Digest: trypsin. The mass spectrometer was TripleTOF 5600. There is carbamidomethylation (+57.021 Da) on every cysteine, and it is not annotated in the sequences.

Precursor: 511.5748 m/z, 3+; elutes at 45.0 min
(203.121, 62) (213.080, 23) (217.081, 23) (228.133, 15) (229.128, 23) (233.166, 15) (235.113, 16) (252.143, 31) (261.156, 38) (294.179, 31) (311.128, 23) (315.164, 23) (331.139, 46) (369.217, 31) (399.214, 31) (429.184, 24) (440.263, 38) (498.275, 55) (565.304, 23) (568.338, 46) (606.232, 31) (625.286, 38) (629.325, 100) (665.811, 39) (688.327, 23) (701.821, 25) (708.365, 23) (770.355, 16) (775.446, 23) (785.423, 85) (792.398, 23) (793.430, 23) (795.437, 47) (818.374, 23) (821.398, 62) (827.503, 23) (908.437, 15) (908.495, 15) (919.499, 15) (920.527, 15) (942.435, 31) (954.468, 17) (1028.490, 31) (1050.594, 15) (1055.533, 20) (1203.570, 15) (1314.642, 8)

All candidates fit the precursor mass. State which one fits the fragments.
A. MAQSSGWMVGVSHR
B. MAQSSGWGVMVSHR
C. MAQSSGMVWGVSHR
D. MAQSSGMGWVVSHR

Choose B, MAQSSGWGVMVSHR.

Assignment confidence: 99%
What each peak is:
- 629.325: y5
- 785.423: y7
- 498.275: y4
- 331.139: b3
- 665.811: y12++
- 1028.490: y9
- 399.214: y3
- 315.164: y5++
- 954.468: y8-NH3